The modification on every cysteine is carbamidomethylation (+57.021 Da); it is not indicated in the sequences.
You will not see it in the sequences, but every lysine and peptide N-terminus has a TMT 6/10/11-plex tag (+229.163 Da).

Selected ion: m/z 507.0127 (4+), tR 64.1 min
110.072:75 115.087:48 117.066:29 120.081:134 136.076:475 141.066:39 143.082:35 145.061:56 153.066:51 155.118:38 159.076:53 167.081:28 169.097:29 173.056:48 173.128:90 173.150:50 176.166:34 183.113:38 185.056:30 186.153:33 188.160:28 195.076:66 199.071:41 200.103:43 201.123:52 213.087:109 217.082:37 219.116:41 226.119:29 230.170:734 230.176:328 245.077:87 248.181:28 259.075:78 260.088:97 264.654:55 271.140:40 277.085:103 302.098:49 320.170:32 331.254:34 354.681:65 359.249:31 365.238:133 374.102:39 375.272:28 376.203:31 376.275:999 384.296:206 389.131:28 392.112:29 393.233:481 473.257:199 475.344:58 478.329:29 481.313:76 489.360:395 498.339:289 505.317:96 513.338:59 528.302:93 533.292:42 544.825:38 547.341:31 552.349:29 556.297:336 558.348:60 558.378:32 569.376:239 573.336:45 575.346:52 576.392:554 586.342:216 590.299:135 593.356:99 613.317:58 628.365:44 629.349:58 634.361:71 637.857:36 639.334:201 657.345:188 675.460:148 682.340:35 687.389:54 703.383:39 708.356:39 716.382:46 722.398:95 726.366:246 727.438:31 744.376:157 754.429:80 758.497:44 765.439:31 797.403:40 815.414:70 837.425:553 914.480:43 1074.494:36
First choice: YYTSASGDEM[Oxidation]VSLK (prob. 0.99)
Precursor mass error: +1.9 ppm | From protein: Heat shock protein HSP 90-alpha (HSP90AA1, P07900) | Location: 465-478 | Protein's organism: Homo sapiens | Precursor neutral mass: 2024.022 Da | Order not shown by the fragments: S6-D8, E9-M10
Interpreted peaks: y(1) at 376.275, tag ion at 230.170, y(3) at 576.392, b(1) at 393.233, immonium Y at 136.076, y(2) at 489.360, b(2) at 556.297, b(4)-18 at 726.366, b(3)-18 at 639.334, b(3) at 657.345, b(4) at 744.376, y(4) at 675.460, a(1) at 365.238, EM[Oxidation] internal at 277.085, SGD internal at 260.088, a(2) at 528.302, SL-28 internal at 173.128, DE internal at 245.077, EM[Oxidation]-18 internal at 259.075, b(5) at 815.414, a(3) at 629.349, SG internal at 145.061, SA internal at 159.076, SL internal at 201.123, GDE internal at 302.098, GD internal at 173.056, a(4) at 716.382, y(5)-64 at 758.497, b(5)-18 at 797.403, DEM[Oxidation]-18 internal at 374.102, SA-18 internal at 141.066, SL-18 internal at 183.113, DE-28 internal at 217.082, b(8) at 1074.494, y(3)-18 at 558.378, y(1)-17 at 359.249, DEM[Oxidation] internal at 392.112, SG-28 internal at 117.066, SGDE internal at 389.131

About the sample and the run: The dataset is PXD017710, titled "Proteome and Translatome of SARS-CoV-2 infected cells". The sample analysed here came from Homo sapiens. Sample conditions: run type: fraction series; material: cells; fraction: 3. For digestion, trypsin was used. The measurements used Q Exactive HF as the mass spectrometer and HCD for fragmentation.